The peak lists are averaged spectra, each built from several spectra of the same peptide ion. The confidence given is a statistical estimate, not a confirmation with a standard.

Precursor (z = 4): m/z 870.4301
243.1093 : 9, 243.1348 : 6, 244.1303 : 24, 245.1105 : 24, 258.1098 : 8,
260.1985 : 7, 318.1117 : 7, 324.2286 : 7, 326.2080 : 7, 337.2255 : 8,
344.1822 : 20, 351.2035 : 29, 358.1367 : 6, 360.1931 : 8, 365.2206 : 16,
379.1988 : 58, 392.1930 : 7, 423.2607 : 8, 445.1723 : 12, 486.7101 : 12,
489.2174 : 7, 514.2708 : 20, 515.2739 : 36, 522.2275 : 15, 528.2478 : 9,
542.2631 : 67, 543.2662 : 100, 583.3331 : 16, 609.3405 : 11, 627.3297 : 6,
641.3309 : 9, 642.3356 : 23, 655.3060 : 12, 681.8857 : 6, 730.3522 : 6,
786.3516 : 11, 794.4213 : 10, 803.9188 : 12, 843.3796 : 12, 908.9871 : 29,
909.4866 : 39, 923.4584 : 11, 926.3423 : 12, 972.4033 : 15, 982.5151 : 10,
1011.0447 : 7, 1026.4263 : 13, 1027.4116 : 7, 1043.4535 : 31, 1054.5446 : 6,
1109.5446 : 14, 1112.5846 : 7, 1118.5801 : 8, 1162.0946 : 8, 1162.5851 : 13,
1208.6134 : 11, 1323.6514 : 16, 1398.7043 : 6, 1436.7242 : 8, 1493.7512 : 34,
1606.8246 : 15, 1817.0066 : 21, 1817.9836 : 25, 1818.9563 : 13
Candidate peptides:
* NQDSPLMGEAISGASGFPILGLDVWEHAYYLK - 99%
Marked peaks:
- 909.4866: y15²⁺ 13C
- 1493.7512: y12
- 1043.4535: b10
- 908.9871: y15²⁺
- 1817.9836: y15 13C
- 1817.0066: y15
- 514.2708: internal LDVW
- 1323.6514: y10
- 1606.8246: y13
- 972.4033: b9
- 1109.5446: y8
- 1162.5851: y21²⁺ 13C
- 1026.4263: b10-NH3
- 655.3060: b6
- 843.3796: b8
- 445.1723: b4
- 803.9188: y13²⁺
- 786.3516: b7
- 1208.6134: y9
- 923.4584: y7
- 794.4213: y6
- 982.5151: y16²⁺
- 528.2478: internal PLMGE
- 243.1093: b2
- 1162.0946: y21²⁺
- 258.1098: internal GEA
- 1436.7242: y11
- 1118.5801: y20²⁺
- 423.2607: y3
- 1011.0447: y17²⁺
- 260.1985: y2
- 318.1117: internal MGE
- 324.2286: internal PIL
- 358.1367: b3
- 1054.5446: y18²⁺

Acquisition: Organism(s): Escherichia coli. Peptides were fragmented with HCD.